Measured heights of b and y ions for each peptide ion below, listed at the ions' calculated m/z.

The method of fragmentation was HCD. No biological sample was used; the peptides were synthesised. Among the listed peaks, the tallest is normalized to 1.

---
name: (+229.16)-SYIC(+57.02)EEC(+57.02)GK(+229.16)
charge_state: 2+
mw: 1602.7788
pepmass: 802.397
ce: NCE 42
x: [317.202, 376.276, 433.297, 480.266, 593.350, 722.370, 753.380, 851.413, 882.423, 1011.444]
intensity: [1.00, 0.25, 0.31, 0.79, 0.43, 0.13, 0.10, 0.06, 0.07, 0.11]
annotation: ["b1+", "y1+", "y2+", "b2+", "b3+", "y4+", "b4+", "y5+", "b5+", "y6+"]

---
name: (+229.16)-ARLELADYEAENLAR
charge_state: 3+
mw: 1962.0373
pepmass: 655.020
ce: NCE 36
x: [175.119, 229.158, 246.156, 350.221, 359.240, 406.763, 442.282, 473.283, 499.795, 581.327, 602.326, 645.848, 673.363, 681.367, 699.435, 745.888, 802.405, 802.910, 812.519, 859.452, 883.556, 894.970, 965.469, 998.583, 1080.496, 1151.533, 1161.646, 1264.617, 1290.689, 1393.659]
intensity: [0.19, 0.04, 0.04, 0.19, 0.02, 0.05, 0.08, 0.13, 1.00, 0.12, 0.09, 0.35, 0.28, 0.23, 0.02, 0.27, 0.18, 0.26, 0.02, 0.03, 0.02, 0.04, 0.33, 0.08, 0.11, 0.08, 0.01, 0.04, 0.02, 0.01]
annotation: ["y1+", "b2++", "y2+", "b4++", "y3+", "b5++", "b6++", "y4+", "b7++", "b8++", "y5+", "b9++", "y6+", "b10++", "b4+", "b11++", "y7+", "b12++", "b5+", "b13++", "b6+", "b14++", "y8+", "b7+", "y9+", "y10+", "b8+", "y11+", "b9+", "y12+"]

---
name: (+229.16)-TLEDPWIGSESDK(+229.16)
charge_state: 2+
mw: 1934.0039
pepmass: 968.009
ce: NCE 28
x: [331.218, 376.276, 573.345, 578.335, 688.371, 851.431, 1084.588, 1247.647]
intensity: [0.07, 0.33, 0.13, 0.07, 1.00, 0.20, 0.07, 0.40]
annotation: ["b1+", "y1+", "b3+", "y3+", "b4+", "y6+", "b7+", "y9+"]

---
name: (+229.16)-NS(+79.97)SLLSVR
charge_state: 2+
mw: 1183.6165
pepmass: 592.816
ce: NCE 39
x: [175.119, 274.187, 344.213, 361.219, 474.303, 511.211, 587.388, 598.244, 674.420, 711.328, 824.412]
intensity: [1.00, 0.13, 0.22, 0.17, 0.14, 0.05, 0.06, 0.03, 0.29, 0.14, 0.06]
annotation: ["y1+", "y2+", "b1+", "y3+", "y4+", "b2+", "y5+", "b3+", "y6+", "b4+", "b5+"]

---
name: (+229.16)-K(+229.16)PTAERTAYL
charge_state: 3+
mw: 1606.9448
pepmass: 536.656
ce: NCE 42
x: [132.102, 294.218, 295.165, 342.744, 393.268, 428.786, 493.308, 511.269, 587.428, 621.882, 623.351, 657.401, 738.932, 752.394, 823.431, 924.479, 1021.531]
intensity: [0.22, 0.99, 0.34, 0.04, 0.19, 0.35, 0.59, 0.06, 0.25, 0.04, 0.19, 0.03, 0.02, 0.05, 0.14, 0.14, 1.00]
annotation: ["y1+", "b1++", "y2+", "b2++", "b3++", "b4++", "b5++", "y9++", "b1+", "b7++", "y5+", "b8++", "b9++", "y6+", "y7+", "y8+", "y9+"]

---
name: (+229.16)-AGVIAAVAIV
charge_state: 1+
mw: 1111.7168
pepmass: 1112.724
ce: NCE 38
x: [231.170, 301.207, 302.207, 358.229, 457.297, 570.381, 641.418, 712.456, 811.524, 882.561, 995.645]
intensity: [0.02, 0.20, 0.02, 0.39, 1.00, 0.71, 0.94, 0.83, 0.37, 0.20, 0.02]
annotation: ["y2+", "b1+", "y3+", "b2+", "b3+", "b4+", "b5+", "b6+", "b7+", "b8+", "b9+"]

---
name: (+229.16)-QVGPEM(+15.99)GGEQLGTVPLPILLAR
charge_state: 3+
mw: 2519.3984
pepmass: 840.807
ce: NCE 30
x: [175.119, 358.229, 457.297, 514.319, 682.461, 740.414, 887.449, 892.598, 944.471, 991.666, 1001.492, 1092.714, 1130.535, 1149.735, 1258.594, 1262.819]
intensity: [0.03, 0.07, 0.13, 0.10, 0.10, 0.13, 0.17, 1.00, 0.07, 0.10, 0.07, 0.10, 0.17, 0.30, 0.10, 0.07]
annotation: ["y1+", "b1+", "b2+", "b3+", "y6+", "b5+", "b6+", "y8+", "b7+", "y9+", "b8+", "y10+", "b9+", "y11+", "b10+", "y12+"]

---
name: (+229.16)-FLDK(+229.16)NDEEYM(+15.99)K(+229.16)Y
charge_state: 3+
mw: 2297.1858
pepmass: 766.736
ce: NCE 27
x: [377.239, 490.323, 538.829, 539.339, 596.342, 605.350, 660.864, 725.385, 806.917, 847.429, 849.438, 904.943, 961.484, 1107.523]
intensity: [0.08, 0.08, 0.08, 0.08, 1.00, 0.46, 0.23, 0.38, 0.15, 0.54, 0.08, 0.08, 0.15, 0.31]
annotation: ["b1+", "b2+", "b5++", "y2+", "b6++", "b3+", "b7++", "b8++", "b9++", "y9++", "y4+", "y10++", "y11++", "y6+"]